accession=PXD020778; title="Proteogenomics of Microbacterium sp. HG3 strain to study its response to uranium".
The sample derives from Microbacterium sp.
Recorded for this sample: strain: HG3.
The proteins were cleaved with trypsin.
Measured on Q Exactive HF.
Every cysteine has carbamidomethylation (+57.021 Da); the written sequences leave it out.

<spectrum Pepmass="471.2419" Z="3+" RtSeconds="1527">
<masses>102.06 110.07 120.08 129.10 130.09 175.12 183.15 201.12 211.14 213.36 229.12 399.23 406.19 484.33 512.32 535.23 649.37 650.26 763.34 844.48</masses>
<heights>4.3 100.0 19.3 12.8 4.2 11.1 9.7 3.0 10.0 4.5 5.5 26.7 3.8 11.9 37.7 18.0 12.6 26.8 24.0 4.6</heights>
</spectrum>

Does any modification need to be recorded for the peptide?
No.

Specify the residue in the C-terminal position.
R, arginine.

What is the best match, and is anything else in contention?
RLELHLDECAR - 0.99

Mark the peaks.
175.12 (y1) | 406.19 (y3) | 535.23 (y4) | 650.26 (y5) | 763.34 (y6) | 399.23 (b3) | 512.32 (b4) | 649.37 (b5) | 484.33 (a4) | 201.12 (int(LD-CO)) | 229.12 (int(LD)) | 102.06 (imm. E) | 110.07 (imm. H)